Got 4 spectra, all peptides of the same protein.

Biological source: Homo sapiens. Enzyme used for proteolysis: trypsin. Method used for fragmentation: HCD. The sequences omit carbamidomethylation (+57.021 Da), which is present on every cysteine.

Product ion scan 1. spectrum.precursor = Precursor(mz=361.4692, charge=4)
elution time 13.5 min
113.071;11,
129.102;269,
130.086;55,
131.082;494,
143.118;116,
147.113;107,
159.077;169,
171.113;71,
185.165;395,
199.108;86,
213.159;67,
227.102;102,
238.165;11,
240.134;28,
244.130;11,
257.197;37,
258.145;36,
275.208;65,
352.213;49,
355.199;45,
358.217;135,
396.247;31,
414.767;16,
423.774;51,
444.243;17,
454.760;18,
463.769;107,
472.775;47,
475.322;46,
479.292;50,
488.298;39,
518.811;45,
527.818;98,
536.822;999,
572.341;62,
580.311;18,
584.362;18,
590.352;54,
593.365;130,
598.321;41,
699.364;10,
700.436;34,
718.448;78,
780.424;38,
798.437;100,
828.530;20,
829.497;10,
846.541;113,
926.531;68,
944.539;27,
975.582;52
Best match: SAVIPEKKDTVKK, firm, 99%
Interpreted peaks:
| m/z | ion |
|---|---|
| 536.822 | y9++ |
| 131.082 | a2+ |
| 185.165 | internal-VI-CO |
| 129.102 | y1-H2O+ |
| 159.077 | b2+ |
| 358.217 | y9+++ |
| 593.365 | y10++ |
| 143.118 | internal-AV-CO |
| 846.541 | y7+ |
| 147.113 | y1+ |
| 227.102 | internal-PE |
| 527.818 | y9-H2O++ |
| 199.108 | internal-PE-CO |
| 718.448 | y6+ |
| 171.113 | internal-AV |
| 213.159 | internal-VI |
| 275.208 | y2+ |
| 572.341 | y5-H2O+ |
| 130.086 | y1-NH3+ |
| 590.352 | y5+ |
| 975.582 | y8+ |
| 423.774 | y7++ |
| 479.292 | y8-H2O++ |
| 475.322 | y4+ |
| 355.199 | internal-PEK |
| 598.321 | internal-PEKKD |
| 488.298 | y8++ |
| 257.197 | y2-H2O+ |
| 258.145 | b3+ |
| 700.436 | y6-H2O+ |
| 240.134 | b3-H2O+ |
| 828.530 | y7-H2O+ |
| 584.362 | y10-H2O++ |
| 444.243 | internal-KDTV |
| 414.767 | y7-H2O++ |
| 244.130 | internal-KD |
| 238.165 | y4++ |
| 699.364 | internal-PEKKDT |

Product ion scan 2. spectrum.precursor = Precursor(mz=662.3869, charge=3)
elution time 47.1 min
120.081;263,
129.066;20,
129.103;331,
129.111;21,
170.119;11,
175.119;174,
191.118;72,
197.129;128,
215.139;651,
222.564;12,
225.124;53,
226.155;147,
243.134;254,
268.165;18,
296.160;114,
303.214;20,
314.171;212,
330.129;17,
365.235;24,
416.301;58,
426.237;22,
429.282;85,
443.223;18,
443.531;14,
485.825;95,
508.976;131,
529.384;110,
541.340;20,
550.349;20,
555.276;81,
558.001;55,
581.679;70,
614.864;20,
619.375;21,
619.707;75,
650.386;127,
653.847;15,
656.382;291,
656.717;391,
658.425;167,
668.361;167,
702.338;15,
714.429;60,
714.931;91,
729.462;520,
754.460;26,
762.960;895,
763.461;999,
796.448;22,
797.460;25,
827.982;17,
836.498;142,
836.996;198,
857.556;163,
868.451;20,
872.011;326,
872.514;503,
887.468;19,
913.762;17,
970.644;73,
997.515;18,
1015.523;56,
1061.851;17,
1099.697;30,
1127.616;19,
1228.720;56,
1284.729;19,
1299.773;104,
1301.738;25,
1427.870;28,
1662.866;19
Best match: EIAFPKAEELKAELLKR, firm, 99%
Interpreted peaks:
| m/z | ion |
|---|---|
| 763.461 | y13++ isotope |
| 762.960 | y13++ |
| 215.139 | a2+ |
| 729.462 | y6+ |
| 872.514 | y15++ isotope |
| 656.717 | precursor-NH3+++ |
| 872.011 | y15++ |
| 656.382 | precursor-H2O+++ |
| 120.081 | imm(F) |
| 243.134 | b2+ |
| 314.171 | b3+ |
| 836.996 | y14++ isotope |
| 175.119 | y1+ |
| 658.425 | y5+ |
| 668.361 | internal-PKAEEL |
| 857.556 | y7+ |
| 226.155 | internal-PK |
| 836.498 | y14++ |
| 650.386 | y11++ |
| 296.160 | b3-H2O+ |
| 529.384 | y4+ |
| 1299.773 | y11+ |
| 485.825 | y8++ |
| 714.931 | y12++ isotope |
| 429.282 | y7++ |
| 555.276 | internal-PKAEE |
| 970.644 | y8+ |
| 581.679 | y15+++ |
| 714.429 | y12++ |
| 416.301 | y3+ |
| 1228.720 | y10+ |
| 1015.523 | b9+ |
| 558.001 | y14+++ |
| 225.124 | b2-H2O+ |
| 1099.697 | y9+ |
| 1427.870 | y12+ |
| 365.235 | y6++ |
| 426.237 | internal-PKAE |
| 619.375 | y16+++ |
| 868.451 | b8-H2O+ |
| 550.349 | y9++ |
| 541.340 | y9-H2O++ |
| 614.864 | y10++ |
| 303.214 | y2+ |
| 443.223 | b4-H2O+ |
| 330.129 | internal-AEE |
| 827.982 | y14-NH3++ |

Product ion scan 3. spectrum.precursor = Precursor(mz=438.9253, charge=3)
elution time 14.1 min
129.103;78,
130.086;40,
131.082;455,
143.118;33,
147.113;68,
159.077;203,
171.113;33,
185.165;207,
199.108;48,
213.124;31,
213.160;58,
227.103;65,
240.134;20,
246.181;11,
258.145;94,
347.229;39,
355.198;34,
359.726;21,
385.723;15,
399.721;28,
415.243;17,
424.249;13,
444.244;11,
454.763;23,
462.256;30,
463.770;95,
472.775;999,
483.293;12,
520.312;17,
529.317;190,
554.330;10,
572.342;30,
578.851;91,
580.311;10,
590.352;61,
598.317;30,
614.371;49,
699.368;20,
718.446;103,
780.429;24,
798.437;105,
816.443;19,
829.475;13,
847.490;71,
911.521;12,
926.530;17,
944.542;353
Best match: SAVIPEKKDTVK, firm, 99%
Interpreted peaks:
| m/z | ion |
|---|---|
| 472.775 | y8++ |
| 131.082 | a2+ |
| 944.542 | y8+ |
| 185.165 | internal-VI-CO |
| 159.077 | b2+ |
| 529.317 | y9++ |
| 718.446 | y6+ |
| 463.770 | y8-H2O++ |
| 258.145 | b3+ |
| 578.851 | y10++ |
| 129.103 | y1-H2O+ |
| 847.490 | y7+ |
| 147.113 | y1+ |
| 227.103 | internal-PE |
| 590.352 | y5+ |
| 213.160 | internal-VI |
| 614.371 | y11++ |
| 199.108 | internal-PE-CO |
| 130.086 | y1-NH3+ |
| 347.229 | y3+ |
| 355.198 | internal-PEK |
| 171.113 | internal-AV |
| 143.118 | internal-AV-CO |
| 462.256 | y4+ |
| 572.342 | y5-H2O+ |
| 598.317 | internal-PEKKD |
| 359.726 | y6++ |
| 240.134 | b3-H2O+ |
| 699.368 | internal-PEKKDT |
| 926.530 | y8-H2O+ |
| 415.243 | y7-H2O++ |
| 520.312 | y9-H2O++ |
| 829.475 | y7-H2O+ |
| 424.249 | y7++ |
| 483.293 | internal-PEKK |
| 444.244 | y4-H2O+ |
| 246.181 | y2+ |

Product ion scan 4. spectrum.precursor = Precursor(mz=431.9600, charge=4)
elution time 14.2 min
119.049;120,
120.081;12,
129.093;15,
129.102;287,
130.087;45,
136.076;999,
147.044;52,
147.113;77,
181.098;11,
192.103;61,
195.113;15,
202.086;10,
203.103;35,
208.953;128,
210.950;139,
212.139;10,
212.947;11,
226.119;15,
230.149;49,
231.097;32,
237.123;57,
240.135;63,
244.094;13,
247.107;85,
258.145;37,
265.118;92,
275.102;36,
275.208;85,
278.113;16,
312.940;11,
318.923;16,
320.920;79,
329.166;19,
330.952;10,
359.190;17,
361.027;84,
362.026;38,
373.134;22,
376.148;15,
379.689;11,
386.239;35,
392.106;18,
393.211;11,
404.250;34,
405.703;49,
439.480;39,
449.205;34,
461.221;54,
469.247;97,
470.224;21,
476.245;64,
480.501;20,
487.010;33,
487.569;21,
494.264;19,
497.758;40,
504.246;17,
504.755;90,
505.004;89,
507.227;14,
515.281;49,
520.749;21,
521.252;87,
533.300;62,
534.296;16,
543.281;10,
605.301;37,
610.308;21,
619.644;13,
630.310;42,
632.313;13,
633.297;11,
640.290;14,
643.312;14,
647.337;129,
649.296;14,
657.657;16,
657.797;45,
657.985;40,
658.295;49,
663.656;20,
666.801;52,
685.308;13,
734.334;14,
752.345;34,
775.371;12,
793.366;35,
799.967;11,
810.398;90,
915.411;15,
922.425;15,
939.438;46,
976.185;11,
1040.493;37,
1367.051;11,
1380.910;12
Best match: YTKEYTEYNEEKK, good, 90%
Interpreted peaks:
| m/z | ion |
|---|---|
| 136.076 | imm(Y) |
| 129.102 | y1-H2O+ |
| 647.337 | y5+ |
| 265.118 | b2+ |
| 810.398 | y6+ |
| 521.252 | y12+++ |
| 247.107 | b2-H2O+ |
| 275.208 | y2+ |
| 147.113 | y1+ |
| 237.123 | a2+ |
| 461.221 | y7-H2O++ |
| 666.801 | y10++ |
| 230.149 | internal-TK |
| 405.703 | y6++ |
| 515.281 | y4-H2O+ |
| 658.295 | y10-NH3++ |
| 939.438 | y7+ |
| 130.087 | y1-NH3+ |
| 657.797 | y10-H2O++ |
| 630.310 | y5-NH3+ |
| 1040.493 | y8+ |
| 258.145 | y4-H2O++ |
| 793.366 | y6-NH3+ |
| 386.239 | y3-H2O+ |
| 203.103 | internal-TE-CO |
| 404.250 | y3+ |
| 449.205 | b7-H2O++ |
| 231.097 | internal-TE |
| 373.134 | internal-NEE |
| 520.749 | y8++ |
| 487.569 | y11+++ |
| 470.224 | y7++ |
| 359.190 | internal-TKE |
| 504.246 | b4-H2O+ |
| 278.113 | internal-YN |
| 915.411 | b7+ |
| 244.094 | internal-NE |
| 393.211 | b3+ |
| 212.139 | internal-TK-H2O |

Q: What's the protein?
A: STAM-binding protein (STAMBP, O95630).

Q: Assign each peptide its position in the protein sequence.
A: SAVIPEKKDTVK (82-93), SAVIPEKKDTVKK (82-94), EIAFPKAEELKAELLKR (97-113), YTKEYTEYNEEKK (114-126).

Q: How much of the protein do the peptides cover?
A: Sequence coverage: 43/424 residues, 10%.